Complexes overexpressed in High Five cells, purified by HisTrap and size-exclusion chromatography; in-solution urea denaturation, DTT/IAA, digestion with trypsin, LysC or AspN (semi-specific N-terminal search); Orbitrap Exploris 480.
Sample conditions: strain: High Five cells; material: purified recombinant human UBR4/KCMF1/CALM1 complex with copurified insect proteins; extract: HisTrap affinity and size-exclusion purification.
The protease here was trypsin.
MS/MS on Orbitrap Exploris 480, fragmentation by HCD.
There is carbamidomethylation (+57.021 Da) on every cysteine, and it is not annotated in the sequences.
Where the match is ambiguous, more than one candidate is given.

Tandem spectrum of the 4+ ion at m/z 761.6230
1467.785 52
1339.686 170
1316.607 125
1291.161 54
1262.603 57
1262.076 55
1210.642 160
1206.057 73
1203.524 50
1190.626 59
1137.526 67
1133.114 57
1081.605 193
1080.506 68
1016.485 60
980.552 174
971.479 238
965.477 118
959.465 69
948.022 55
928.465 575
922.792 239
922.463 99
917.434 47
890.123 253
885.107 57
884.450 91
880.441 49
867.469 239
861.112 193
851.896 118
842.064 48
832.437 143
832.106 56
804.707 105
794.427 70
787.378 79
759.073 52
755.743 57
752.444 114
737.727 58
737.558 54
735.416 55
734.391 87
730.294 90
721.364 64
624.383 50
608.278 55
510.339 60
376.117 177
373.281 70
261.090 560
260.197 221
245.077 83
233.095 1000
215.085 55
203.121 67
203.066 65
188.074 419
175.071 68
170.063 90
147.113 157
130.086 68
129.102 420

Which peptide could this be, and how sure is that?
MEDSSNDEQIRASIKEETLDQNHILK
Conf.: very high, 99%

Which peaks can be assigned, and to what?
y1-H2O 129.102
y1-NH3 130.086
y1 147.113
internal SS 175.071
internal DS 203.066
a2 233.095
internal ED 245.077
y2 260.197
b2 261.090
y3 373.281
b3 376.117
y4 510.339
y5 624.383
y12 2+ 734.391
y6-NH3 735.416
y6 752.444
y19 3+ 755.743
y21 3+ 832.106
y21 3+ 13C 832.437
y22 3+ 861.112
y7 867.469
y23 3+ 890.123
y24 3+ 928.465
y16 2+ 948.022
y25 3+ 971.479
y8 980.552
y9 1081.605
y19 2+ 1133.114
y20 2+ 1190.626
y10 1210.642
y22 2+ 1291.161
y11 1339.686
y12 1467.785

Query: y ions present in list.
y1, y2, y3, y4, y5, y6, y7, y8, y9, y10, y11, y12, y16, y19, y20, y21, y22, y23, y24 and y25.

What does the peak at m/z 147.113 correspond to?
mz=147.113; ion=y1; description=the last residue (K), charge 1+

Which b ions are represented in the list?
b2 and b3.

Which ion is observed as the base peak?
You are looking at a2 at m/z 233.095, which corresponds to the first 2 residues (ME), charge 1+, minus CO.